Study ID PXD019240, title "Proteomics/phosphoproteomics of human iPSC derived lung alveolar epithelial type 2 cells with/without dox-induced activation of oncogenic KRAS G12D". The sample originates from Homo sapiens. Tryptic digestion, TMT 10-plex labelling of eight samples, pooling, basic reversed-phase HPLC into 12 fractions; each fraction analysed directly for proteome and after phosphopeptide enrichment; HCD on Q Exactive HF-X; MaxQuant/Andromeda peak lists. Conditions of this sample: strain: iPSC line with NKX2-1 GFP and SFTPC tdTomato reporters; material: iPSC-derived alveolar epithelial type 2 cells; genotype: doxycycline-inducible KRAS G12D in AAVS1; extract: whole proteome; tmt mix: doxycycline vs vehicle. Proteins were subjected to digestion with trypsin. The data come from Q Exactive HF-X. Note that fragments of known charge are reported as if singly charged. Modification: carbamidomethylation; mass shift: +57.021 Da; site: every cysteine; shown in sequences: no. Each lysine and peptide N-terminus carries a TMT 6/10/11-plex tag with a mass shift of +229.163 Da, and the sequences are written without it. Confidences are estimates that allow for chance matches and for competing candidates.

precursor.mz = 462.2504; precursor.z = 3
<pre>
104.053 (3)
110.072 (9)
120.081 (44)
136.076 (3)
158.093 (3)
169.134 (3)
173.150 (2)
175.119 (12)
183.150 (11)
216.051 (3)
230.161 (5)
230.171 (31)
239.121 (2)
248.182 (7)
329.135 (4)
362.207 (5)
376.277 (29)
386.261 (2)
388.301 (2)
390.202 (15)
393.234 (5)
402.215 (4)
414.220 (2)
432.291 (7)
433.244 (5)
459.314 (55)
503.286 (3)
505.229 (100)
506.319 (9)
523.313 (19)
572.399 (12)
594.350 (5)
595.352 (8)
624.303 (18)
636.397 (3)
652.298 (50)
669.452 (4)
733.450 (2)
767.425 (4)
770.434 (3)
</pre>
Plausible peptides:
1) CDFPIM(ox)K, confident, 99%
Elemental formula: C56[13C]8H103N11[15N]2O16S2; Source protein: Lactoylglutathione lyase (GLO1, Q04760); Observed mass: 1383.729 Da; Order taken from the database: none
Interpreted peaks: 505.229: b(2), 459.314: y(2)-CH4SO, 652.298: b(3), 120.081: Imm-F, 230.171: tag ion, 376.277: y(1), 523.313: y(2), 624.303: a(3), 390.202: b(1), 572.399: y(3)-CH4SO, 362.207: a(1), 669.452: y(4)-CH4SO, 636.397: y(3), 104.053: Imm-M, 733.450: y(4)